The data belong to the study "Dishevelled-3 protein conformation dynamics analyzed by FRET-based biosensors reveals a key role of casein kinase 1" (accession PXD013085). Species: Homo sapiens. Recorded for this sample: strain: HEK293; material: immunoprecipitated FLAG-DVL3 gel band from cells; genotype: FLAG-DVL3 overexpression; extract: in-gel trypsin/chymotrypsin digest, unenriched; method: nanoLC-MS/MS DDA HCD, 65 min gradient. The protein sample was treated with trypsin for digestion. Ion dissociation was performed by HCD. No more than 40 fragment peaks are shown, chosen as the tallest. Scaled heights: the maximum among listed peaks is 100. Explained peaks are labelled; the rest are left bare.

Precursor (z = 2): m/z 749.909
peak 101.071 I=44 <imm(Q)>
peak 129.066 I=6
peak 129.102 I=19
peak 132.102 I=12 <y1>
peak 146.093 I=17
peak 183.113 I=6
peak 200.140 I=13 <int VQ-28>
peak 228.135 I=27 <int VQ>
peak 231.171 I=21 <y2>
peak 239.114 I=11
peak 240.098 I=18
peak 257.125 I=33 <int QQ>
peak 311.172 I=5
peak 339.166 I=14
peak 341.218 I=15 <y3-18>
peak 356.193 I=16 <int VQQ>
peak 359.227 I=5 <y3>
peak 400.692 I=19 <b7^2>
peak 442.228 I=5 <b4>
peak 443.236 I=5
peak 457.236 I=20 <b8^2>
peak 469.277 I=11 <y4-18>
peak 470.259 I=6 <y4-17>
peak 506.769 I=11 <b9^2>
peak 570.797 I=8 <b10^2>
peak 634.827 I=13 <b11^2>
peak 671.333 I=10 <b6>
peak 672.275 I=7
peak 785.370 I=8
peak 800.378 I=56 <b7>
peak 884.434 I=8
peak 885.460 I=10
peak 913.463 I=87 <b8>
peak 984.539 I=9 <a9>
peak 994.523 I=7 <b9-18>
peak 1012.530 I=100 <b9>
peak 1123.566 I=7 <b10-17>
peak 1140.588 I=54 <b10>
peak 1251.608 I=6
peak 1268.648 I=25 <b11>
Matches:
* KPSETQELVQQVL, 99%
Modifications: none; Explained intensity: 82%; Bonds covered: 8 of 12; Protein's organism: Homo sapiens; Neutral mass: 1497.803 Da; Order not shown by the fragments: K1-E4, T5-Q6